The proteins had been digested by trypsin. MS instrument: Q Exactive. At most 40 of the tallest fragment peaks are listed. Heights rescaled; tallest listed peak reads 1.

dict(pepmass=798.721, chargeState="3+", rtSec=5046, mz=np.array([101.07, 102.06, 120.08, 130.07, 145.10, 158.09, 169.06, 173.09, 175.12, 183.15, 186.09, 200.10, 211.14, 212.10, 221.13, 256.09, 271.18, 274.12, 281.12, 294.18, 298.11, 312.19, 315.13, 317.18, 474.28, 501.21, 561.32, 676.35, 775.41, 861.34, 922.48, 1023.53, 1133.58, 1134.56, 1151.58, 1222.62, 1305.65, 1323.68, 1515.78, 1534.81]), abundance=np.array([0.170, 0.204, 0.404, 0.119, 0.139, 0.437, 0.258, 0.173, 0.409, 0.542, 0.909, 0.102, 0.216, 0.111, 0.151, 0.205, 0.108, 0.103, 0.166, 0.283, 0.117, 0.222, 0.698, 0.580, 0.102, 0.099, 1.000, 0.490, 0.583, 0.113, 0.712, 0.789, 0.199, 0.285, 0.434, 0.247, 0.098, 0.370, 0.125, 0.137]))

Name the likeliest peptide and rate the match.
NAEWSDGTPITAQTFVDSWLR
ID confidence: near certain

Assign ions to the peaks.
immonium Q (101.07), immonium E (102.06), immonium F (120.08), TA-CO internal (145.10), a2 (158.09), b2-NH3 (169.06), TA internal (173.09), y1 (175.12), PI-CO internal (183.15), b2 (186.09), AQ internal (200.10), PI internal (211.14), y2-NH3 (271.18), WS internal (274.12), TPI-H2O internal (294.18), b3-NH3 (298.11), TPI internal (312.19), b3 (315.13), y3 (474.28), b4 (501.21), y4 (561.32), y5 (676.35), y6 (775.41), b8 (861.34), y7 (922.48), y8 (1023.53), y9-H2O (1133.58), y9-NH3 (1134.56), y9 (1151.58), y10 (1222.62), y11-H2O (1305.65), y11 (1323.68), y13-H2O (1515.78)

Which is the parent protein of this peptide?
Solute-binding protein family 5 domain-containing protein (HMPREF9195_01266, A0AA87NS15, Treponema medium), residues 105 to 125.

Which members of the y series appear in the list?
y1, y3, y4, y5, y6, y7, y8, y9, y10 and y11.